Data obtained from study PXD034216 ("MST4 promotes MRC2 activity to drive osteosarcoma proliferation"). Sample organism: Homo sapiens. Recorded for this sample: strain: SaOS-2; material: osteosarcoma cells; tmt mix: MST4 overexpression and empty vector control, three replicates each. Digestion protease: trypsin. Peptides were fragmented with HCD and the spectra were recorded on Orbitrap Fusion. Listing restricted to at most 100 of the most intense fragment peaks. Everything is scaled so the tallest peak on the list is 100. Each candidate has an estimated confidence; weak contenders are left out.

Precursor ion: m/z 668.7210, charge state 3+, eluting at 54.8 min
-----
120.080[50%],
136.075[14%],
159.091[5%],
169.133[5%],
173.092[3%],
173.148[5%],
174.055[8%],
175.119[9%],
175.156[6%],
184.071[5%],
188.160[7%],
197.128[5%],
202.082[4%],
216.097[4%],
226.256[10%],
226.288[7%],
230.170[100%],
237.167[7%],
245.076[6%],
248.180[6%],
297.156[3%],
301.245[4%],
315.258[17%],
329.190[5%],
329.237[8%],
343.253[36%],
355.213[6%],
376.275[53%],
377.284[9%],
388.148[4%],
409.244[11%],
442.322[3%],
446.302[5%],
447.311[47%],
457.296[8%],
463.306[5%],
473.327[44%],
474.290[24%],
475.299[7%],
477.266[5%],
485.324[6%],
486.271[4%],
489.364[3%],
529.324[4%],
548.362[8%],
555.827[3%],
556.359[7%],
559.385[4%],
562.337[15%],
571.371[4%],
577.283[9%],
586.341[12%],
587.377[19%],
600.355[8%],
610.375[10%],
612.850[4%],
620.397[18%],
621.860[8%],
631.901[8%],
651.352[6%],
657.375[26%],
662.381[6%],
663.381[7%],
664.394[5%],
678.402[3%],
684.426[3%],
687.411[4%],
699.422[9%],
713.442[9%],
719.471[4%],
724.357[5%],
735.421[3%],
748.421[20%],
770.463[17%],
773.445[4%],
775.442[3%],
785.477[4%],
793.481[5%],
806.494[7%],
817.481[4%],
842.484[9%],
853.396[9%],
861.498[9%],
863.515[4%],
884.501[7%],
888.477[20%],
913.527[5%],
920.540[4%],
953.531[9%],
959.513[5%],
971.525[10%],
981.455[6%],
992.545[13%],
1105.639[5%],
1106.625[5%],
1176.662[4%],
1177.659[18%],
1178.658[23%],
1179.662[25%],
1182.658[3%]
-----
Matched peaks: y1 +K(+229.16) = 376.275, y2 +P = 473.327, y2^2 = 237.167, y3 +F = 620.397, y4 +V = 719.471, y5 +S = 806.494, y6 +G = 863.515, y7 +G = 920.540, b1 +(+229.16)-V = 329.237, b2 +Q = 457.296, b3 +E = 586.341, b4 +A = 657.375, b5 +I = 770.463, b6 +N = 884.501, b7 +S = 971.525, b7-18 = 953.531, a1 = 301.245, int. GGS-18 = 184.071, int. GGS = 202.082, Imm-F = 120.080, intact tag = 230.170
ID: (+229.16)-VQEAINSLGGSVFPK(+229.16)
Posterior probability: 99%
Calculated monoisotopic mass: 2003.1457 Da
Precursor mass error: -2.3 ppm
Intensity explained: 37%
Backbone bonds with an ion: 14 of 14
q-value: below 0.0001
Protein match: Translation initiation factor eIF2 assembly protein (CDC123, O75794)
Protein positions: 90-104
Order not fixed by the main ion series: none